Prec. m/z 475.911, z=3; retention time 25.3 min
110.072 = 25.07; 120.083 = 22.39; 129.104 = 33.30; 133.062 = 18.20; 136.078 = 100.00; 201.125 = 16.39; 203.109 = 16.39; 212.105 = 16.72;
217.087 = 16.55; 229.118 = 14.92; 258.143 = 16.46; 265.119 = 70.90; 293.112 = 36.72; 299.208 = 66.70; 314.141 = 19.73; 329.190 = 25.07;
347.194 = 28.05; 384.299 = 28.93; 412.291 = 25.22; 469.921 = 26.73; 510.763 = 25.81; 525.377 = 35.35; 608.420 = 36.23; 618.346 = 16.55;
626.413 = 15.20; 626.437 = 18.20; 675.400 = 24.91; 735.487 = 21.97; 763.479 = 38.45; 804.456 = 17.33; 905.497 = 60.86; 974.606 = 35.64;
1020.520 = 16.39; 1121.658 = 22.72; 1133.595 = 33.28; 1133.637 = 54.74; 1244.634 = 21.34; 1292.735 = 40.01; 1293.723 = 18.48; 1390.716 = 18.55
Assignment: YELDTETVKAEK, secure, 99%
Formula: C62H100N14O24; Matched intensity: 43%; Bond coverage: 6 of 11; Neutral mass: 1424.711 Da; Order not shown by the fragments: Y1-E2, T7-K9, A10-K12
Marked peaks:
m/z 136.078: Imm-Y
m/z 265.119: a2
m/z 299.208: internal VKA
m/z 905.497: y8
m/z 293.112: b2
m/z 1133.595: y10
m/z 347.194: y3
m/z 510.763: y9^2+
m/z 675.400: y6
m/z 1244.634: y11-H2O
m/z 804.456: y7
m/z 258.143: y2-H2O
m/z 1020.520: y9

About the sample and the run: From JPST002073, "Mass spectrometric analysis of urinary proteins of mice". Sampled organism(s): Mus musculus. Recorded for this sample: material: urine. The digesting enzyme was trypsin. Mass spectrometer used: TripleTOF 5600.